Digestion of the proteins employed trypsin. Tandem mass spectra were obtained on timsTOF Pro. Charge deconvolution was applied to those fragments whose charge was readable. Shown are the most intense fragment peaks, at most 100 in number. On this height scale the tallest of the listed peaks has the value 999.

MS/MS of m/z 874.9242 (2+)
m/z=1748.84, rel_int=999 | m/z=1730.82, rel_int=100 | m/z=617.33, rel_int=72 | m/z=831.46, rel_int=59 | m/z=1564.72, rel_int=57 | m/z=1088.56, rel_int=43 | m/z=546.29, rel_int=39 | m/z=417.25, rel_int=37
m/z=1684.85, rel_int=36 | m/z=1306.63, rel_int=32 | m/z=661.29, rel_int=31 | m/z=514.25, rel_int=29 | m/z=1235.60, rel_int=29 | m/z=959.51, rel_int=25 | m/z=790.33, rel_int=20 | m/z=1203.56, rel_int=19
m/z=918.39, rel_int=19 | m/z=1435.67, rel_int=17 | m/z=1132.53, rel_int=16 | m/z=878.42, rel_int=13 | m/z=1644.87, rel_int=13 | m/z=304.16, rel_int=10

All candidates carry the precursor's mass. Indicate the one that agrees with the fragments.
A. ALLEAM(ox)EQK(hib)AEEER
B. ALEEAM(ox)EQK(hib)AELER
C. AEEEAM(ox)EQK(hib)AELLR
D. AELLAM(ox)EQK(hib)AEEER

Option B. Matched b and y ion counts: 2 for A, 17 for B, 0 for C and 2 for D.

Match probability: 90%
What each peak is:
- p, 1748.84
- y5, 617.33
- y6, 831.46
- y12, 1564.72
- y8, 1088.56
- y4, 546.29
- y3, 417.25
- y10, 1306.63
- b6, 661.29
- b5, 514.25
- y9, 1235.60
- y7, 959.51
- b7, 790.33
- b10, 1203.56
- b8, 918.39
- y11, 1435.67
- b9, 1132.53
- y2, 304.16